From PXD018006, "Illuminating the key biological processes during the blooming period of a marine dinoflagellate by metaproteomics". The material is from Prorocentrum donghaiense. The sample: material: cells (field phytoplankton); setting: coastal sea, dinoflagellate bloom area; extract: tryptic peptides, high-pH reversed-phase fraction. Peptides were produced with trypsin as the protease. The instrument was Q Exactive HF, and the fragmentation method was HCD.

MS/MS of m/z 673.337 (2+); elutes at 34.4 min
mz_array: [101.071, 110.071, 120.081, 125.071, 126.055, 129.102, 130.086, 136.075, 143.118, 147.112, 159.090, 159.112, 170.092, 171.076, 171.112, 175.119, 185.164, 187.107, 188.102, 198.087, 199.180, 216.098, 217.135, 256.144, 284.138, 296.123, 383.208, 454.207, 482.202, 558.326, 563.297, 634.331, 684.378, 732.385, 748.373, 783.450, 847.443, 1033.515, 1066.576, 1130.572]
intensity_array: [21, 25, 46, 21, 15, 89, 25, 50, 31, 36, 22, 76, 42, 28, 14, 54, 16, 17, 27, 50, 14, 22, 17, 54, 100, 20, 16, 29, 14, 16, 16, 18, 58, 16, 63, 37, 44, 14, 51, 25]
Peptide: GINNNTAQQVMR
Estimated confidence: 55%
Close rivals: anything else (confidence 45%)
Annotated peaks: 175.12 y1, 732.39 y6, 171.11 b2, 143.12 a2, 101.07 immonium Q